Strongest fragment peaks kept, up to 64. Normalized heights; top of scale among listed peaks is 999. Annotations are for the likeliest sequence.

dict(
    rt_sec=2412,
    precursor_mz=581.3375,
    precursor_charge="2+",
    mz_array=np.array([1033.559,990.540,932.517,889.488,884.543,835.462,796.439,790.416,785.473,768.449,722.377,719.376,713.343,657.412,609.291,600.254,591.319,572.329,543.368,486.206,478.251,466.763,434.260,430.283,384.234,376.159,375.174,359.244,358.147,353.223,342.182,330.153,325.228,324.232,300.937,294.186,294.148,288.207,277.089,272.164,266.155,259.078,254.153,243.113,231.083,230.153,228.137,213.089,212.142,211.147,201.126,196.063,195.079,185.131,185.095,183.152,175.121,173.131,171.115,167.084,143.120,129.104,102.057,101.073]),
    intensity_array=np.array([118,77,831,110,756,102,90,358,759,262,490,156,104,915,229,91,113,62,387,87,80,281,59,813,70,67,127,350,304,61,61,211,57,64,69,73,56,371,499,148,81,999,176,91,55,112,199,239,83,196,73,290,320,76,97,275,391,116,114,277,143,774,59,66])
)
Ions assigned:
mz,ion
175.12,y1
478.25,y4
609.29,y5
722.38,y6
835.46,y7
932.52,y8
466.76,y8++
1033.56,y9
230.15,b2
212.14,b2-H2O
572.33,precursor-H2O++
Top candidate: KTPIIMMTAR
How sure: 99%
Explained intensity: 18%
Bond coverage: 7 of 9
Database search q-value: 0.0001
Protein match: Response regulator transcription factor (KII88_01645, A0AB35FXG9)
Residues: 72-81
Protein's organism: Leuconostoc gelidum
Probable co-eluting peptide: EM(ox)VQNIAALR [z=2] - b2 277.09, y2 288.21, y3 359.24, b3 376.16, y4 430.28, y5 543.37, y6 657.41, y7 785.47, y8 884.54

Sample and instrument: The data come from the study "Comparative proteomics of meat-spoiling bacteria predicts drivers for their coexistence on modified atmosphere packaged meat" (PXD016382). Conditions of this sample: material: bacterial cells; medium: meat simulation medium; time: exponential growth phase. Proteins were subjected to digestion with trypsin. Instrument and fragmentation method: Q Exactive HF-X, HCD.